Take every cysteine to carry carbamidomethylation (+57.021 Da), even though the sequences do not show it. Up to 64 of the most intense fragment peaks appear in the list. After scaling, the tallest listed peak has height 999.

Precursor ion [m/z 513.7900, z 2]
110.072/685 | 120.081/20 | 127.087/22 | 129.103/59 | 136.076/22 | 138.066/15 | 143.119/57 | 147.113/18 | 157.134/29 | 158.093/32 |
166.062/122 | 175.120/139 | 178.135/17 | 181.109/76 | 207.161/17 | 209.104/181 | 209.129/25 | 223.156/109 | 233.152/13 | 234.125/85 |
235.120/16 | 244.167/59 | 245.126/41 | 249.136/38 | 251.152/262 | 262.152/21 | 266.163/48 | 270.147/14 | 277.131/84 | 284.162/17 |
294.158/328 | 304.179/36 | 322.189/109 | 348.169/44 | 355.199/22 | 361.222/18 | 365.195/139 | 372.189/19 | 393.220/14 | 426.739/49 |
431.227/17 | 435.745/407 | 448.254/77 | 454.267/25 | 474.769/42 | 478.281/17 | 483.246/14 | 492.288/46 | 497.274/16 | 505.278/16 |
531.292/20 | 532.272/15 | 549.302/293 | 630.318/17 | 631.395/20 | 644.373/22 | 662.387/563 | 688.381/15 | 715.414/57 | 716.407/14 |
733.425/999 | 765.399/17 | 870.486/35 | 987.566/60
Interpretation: (carb)-LHALTSVSR (prob. 99%)
PTMs: carbamylation on the N-terminus; Formula: C43H75N15O14; Explained intensity: 75%; Bond coverage: 8 of 8; Protein match: Xin actin-binding repeat-containing protein 1 (XIRP1, Q702N8); Residues: 493-501; Measured neutral mass: 1025.565 Da; Residues whose order the peaks leave open: none
Peak identities: 175.12 is y1 | 262.15 is y2 | 361.22 is y3 | 448.25 is y4 | 549.30 is y5 | 662.39 is y6 | 733.43 is y7 | 870.49 is y8 | 435.75 is y8^2+ | 294.16 is b2 | 365.20 is b3 | 478.28 is b4 | 426.74 is b8^2+ | 158.09 is y1-NH3 | 245.13 is y2-NH3 | 431.23 is y4-NH3 | 531.29 is y5-H2O | 532.27 is y5-NH3 | 644.37 is y6-H2O | 715.41 is y7-H2O | 129.10 is a1 | 266.16 is a2 | 505.28 is precursor-NH3^2+ | 181.11 is int HA-CO | 209.10 is int HA | 322.19 is int HAL | 110.07 is immonium H

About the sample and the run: Organism(s): Homo sapiens. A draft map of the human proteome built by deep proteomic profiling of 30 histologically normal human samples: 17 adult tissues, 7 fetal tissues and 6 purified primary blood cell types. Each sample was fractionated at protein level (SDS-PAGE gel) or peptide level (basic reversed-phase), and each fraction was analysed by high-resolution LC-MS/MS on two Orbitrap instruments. Conditions of this sample: clinical group: histologically normal; time: adult; material: heart; extract: basic reversed-phase peptide fractionation; method: basic reversed-phase fractionation, LTQ Orbitrap Velos; fraction: 20. The protein sample was treated with trypsin for digestion. The data were collected using HCD fragmentation.